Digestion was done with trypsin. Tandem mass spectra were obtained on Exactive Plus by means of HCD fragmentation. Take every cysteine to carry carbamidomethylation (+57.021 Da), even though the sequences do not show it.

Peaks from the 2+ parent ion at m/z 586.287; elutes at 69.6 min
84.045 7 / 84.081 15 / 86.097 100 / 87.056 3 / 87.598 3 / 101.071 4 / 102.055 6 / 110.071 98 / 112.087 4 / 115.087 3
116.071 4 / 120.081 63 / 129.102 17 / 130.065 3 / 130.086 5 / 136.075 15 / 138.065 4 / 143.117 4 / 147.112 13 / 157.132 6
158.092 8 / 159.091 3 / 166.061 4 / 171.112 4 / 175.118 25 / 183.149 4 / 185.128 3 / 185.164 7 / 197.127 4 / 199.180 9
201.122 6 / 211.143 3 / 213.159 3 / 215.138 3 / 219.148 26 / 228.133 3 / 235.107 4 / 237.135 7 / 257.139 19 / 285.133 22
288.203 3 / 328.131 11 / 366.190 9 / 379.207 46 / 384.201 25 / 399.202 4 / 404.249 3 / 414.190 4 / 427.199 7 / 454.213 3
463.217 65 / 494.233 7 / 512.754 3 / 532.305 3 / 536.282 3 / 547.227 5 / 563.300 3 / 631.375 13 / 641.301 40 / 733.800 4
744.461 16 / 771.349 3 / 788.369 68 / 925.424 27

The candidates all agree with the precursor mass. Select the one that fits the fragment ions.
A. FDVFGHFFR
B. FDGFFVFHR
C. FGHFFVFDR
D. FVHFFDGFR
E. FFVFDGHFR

The peptide is FVHFFDGFR (D).

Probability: 0.99
Interpreted peaks:
110.071 Imm-H
112.087 Imm-R-NH3
120.081 Imm-F
158.092 y1-NH3
175.118 y1
219.148 a2
237.135 internal-VH
257.139 internal-HF-CO
285.133 internal-HF
366.190 b3-H2O
379.207 y3
384.201 b3
454.213 y7-H2O²⁺
463.217 y7²⁺
494.233 y4
512.754 y8²⁺
547.227 internal-HFFD
641.301 y5
771.349 y6-NH3
788.369 y6
925.424 y7